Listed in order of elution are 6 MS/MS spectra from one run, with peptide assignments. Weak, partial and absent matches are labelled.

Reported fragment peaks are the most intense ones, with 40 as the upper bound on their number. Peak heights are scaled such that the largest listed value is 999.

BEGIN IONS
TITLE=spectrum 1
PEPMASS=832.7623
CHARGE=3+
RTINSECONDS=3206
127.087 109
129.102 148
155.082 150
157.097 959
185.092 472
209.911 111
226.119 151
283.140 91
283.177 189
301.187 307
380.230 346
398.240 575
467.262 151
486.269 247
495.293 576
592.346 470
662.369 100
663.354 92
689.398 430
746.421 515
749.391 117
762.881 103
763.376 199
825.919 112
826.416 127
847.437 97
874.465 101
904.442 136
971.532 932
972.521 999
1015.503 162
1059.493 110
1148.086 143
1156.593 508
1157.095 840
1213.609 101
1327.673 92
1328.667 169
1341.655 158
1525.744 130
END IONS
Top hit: SPPGKPQGPPPQGGN(+0.98)QPQGPPPPPGK
Reliability: 40%
Runners-up: SPPGKPQGPPPQGGNQ(+0.98)PQGPPPPPGK (40%); SPPGKPQGPPPQ(+0.98)GGNQPQGPPPPPGK (15%)
These differ only in where the modification sits.
Measured neutral mass: 2495.265 Da
Fragment matches (best match): internal-PG-CO at 127.087, y_1-H2O at 129.102, internal-PG at 155.082, a_2 at 157.097, b_2 at 185.092, internal-PQ at 226.119, internal-PQG at 283.140, y_3-H2O at 283.177, y_3 at 301.187, y_4-H2O at 380.230, y_4 at 398.240, b_5 at 467.262, y_10++ at 486.269, y_5 at 495.293, y_6 at 592.346, y_7 at 689.398, y_8 at 746.421, b_8 at 749.391, b_16++ at 763.376, y_17++ at 825.919, y_17++ isotope at 826.416, b_19++ at 904.442, y_10 at 971.532, y_21++ at 1015.503, y_24-NH3++ at 1148.086, y_24++ at 1156.593, y_24++ isotope at 1157.095, y_14 at 1328.667, b_16 at 1525.744

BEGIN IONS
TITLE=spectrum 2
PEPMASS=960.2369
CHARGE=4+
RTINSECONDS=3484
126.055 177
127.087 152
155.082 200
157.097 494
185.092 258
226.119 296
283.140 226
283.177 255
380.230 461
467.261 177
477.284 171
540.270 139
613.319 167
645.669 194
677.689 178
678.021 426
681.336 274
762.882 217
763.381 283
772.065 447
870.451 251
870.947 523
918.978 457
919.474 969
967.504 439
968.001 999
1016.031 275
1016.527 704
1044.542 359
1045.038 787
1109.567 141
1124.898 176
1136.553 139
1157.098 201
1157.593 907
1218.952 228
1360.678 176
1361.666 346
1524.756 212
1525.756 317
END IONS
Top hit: SPPGKPQGPPPQGGNQPQGPPPPPGKPQGPPQQGGN(+0.98)RPQ
Reliability: 30%
Runners-up: SPPGKPQGPPPQGGNQPQGPPPPPGKPQGPPQQ(+0.98)GGNRPQ (25%); SPPGKPQGPPPQGGNQPQGPPPPPGKPQGPPQ(+0.98)QGGNRPQ (25%); SPPGKPQGPPPQGGNQPQGPPPPPGKPQGPPQQGGNRPQ(+0.98) (5%)
These differ only in where the modification sits.
Protein match: Basic salivary proline-rich protein 1 (PRB1, P04280)
Protein's organism: Homo sapiens
Measured neutral mass: 3836.918 Da
Fragment matches (best match): internal-PG-CO at 127.087, internal-PG at 155.082, a_2 at 157.097, b_2 at 185.092, y_2-H2O at 226.119, internal-PQG at 283.140, internal-PGK at 283.177, internal-PPGK at 380.230, b_5 at 467.261, internal-PPGKP at 477.284, y_10++ at 540.270, b_13++ at 613.319, y_19+++ at 645.669, y_20+++ at 678.021, y_13++ at 681.336, b_16++ at 762.882, b_16++ isotope at 763.381, y_23+++ at 772.065, y_17++ at 870.947, y_18++ at 919.474, y_19++ at 968.001, y_20++ at 1016.527, y_21++ at 1045.038, y_11 at 1136.553, y_23++ at 1157.593, y_13 at 1361.666, b_16 at 1524.756, b_16 isotope at 1525.756

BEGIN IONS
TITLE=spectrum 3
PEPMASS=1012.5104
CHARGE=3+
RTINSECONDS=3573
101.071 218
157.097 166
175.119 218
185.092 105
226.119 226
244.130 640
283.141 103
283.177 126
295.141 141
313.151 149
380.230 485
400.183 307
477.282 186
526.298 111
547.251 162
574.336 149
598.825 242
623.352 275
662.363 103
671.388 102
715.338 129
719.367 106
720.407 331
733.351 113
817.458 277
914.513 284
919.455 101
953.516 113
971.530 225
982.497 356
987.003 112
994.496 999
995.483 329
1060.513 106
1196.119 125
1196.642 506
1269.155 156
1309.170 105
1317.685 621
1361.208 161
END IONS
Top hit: SARSPPGKPQGPPPQGGN(+0.98)QPQGPPPPPGKPQ
Reliability: 30%
Runners-up: SARSPPGKPQGPPPQGGNQ(+0.98)PQGPPPPPGKPQ (25%); SARSPPGKPQGPPPQ(+0.98)GGNQPQGPPPPPGKPQ (25%); SARSPPGKPQ(+0.98)GPPPQGGNQPQGPPPPPGKPQ (5%)
These differ only in where the modification sits.
Protein match: Basic salivary proline-rich protein 2 (PRB2, P02812)
Protein's organism: Homo sapiens
Measured neutral mass: 3034.509 Da
Fragment matches (best match): immonium Q at 101.071, internal-SP-CO at 157.097, internal-SP at 185.092, y_2-H2O at 226.119, y_2 at 244.130, internal-PQG at 283.141, internal-PGK at 283.177, internal-PPGK at 380.230, internal-PPGKP at 477.282, y_5 at 526.298, internal-PPPPGK at 574.336, y_12++ at 598.825, y_6 at 623.352, y_7 at 720.407, y_8 at 817.458, y_9 at 914.513, y_10 at 971.530, y_20++ at 987.003, y_12 at 1196.642, y_26++ at 1269.155, y_27-NH3++ at 1309.170, y_27++ at 1317.685, y_28++ at 1361.208

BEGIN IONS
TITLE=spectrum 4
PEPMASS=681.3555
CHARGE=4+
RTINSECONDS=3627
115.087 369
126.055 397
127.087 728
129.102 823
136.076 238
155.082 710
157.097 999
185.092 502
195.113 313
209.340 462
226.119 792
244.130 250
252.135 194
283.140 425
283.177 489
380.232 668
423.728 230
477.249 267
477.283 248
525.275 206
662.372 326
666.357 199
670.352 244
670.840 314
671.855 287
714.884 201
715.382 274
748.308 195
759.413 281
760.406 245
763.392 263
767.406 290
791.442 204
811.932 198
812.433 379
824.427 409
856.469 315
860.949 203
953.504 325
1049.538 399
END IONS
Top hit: (+42.01)-PPPQGGNKPQGPPPPGKPQGPPPQGGSK
Reliability: 85%
Runners-up: PPPQGGNK(+42.01)PQGPPPPGKPQGPPPQGGSK (5%)
These differ only in where the modification sits.
Intensity explained: 24%
Cleavages seen: 7 of 27
Protein match: Basic salivary proline-rich protein 2 (PRB2, P02812)
Protein's organism: Homo sapiens
Measured neutral mass: 2721.393 Da
Fragment matches (best match): y_1-H2O at 129.102, y_11++ at 525.275, y_14++ at 666.357, y_7 at 670.352, y_15++ at 714.884, y_15++ isotope at 715.382, y_8 at 767.406, y_17++ at 811.932, y_17++ isotope at 812.433, y_9 at 824.427, y_11 at 1049.538

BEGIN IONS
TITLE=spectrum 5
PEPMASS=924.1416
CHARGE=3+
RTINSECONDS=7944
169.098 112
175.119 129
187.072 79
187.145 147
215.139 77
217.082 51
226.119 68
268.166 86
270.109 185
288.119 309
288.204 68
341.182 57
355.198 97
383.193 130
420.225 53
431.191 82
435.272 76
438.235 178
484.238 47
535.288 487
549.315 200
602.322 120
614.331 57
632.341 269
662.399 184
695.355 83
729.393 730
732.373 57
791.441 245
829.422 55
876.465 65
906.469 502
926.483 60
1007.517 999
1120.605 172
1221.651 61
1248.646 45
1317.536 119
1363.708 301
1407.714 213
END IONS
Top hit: AAYM(+15.99)NKVELQAKADTLTDEINFLR
Reliability: 90%
Intensity explained: 60%
Cleavages seen: 11 of 23
Measured neutral mass: 2769.403 Da
Fragment matches: y_1 at 175.119, internal-AD at 187.072, internal-TL-CO at 187.145, internal-TL at 215.139, internal-DT at 217.082, internal-ADT-H2O at 270.109, internal-ADT at 288.119, y_2 at 288.204, y_3 at 435.272, y_4 at 549.315, y_10-H2O++ at 602.322, y_5 at 662.399, y_12-H2O++ at 695.355, y_6 at 791.441, y_7 at 906.469, y_8 at 1007.517, y_9 at 1120.605, y_10 at 1221.651, b_12 at 1363.708, y_12 at 1407.714

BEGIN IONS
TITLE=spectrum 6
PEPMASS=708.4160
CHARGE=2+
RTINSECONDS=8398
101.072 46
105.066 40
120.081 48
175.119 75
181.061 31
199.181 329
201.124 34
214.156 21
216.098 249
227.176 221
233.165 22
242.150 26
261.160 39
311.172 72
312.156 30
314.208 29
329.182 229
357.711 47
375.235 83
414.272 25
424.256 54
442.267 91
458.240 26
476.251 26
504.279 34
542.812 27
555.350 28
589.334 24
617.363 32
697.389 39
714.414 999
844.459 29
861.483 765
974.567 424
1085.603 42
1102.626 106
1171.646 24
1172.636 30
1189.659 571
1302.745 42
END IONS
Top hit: ILSQLFPLESIR
Reliability: 99%
Intensity explained: 97%
Cleavages seen: 10 of 11
Protein match: Opiorphin prepropeptide (OPRPN, Q99935)
Protein's organism: Homo sapiens
Measured neutral mass: 1414.817 Da
Fragment matches: immonium Q at 101.072, immonium F at 120.081, y_1 at 175.119, a_2 at 199.181, internal-LS at 201.124, internal-QL-CO at 214.156, internal-SQ at 216.098, b_2 at 227.176, internal-LF-CO at 233.165, internal-QL at 242.150, internal-LF at 261.160, internal-LSQ-H2O at 311.172, b_3 at 314.208, internal-LSQ at 329.182, y_6++ at 357.711, y_3 at 375.235, a_4 at 414.272, b_4-H2O at 424.256, b_4 at 442.267, internal-SQLF at 476.251, y_4 at 504.279, y_9-H2O++ at 542.812, b_5 at 555.350, y_5 at 617.363, y_6-NH3 at 697.389, y_6 at 714.414, y_7-NH3 at 844.459, y_7 at 861.483, y_8 at 974.567, y_9-NH3 at 1085.603, y_9 at 1102.626, y_10-H2O at 1171.646, y_10-NH3 at 1172.636, y_10 at 1189.659, y_11 at 1302.745

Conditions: Taxon: Homo sapiens. The sample: material: stimulated saliva; extract: LysC and trypsin digest; method: nano-LC C18 reversed phase, Q Exactive HF, top12 DDA HCD. Frag. method: HCD.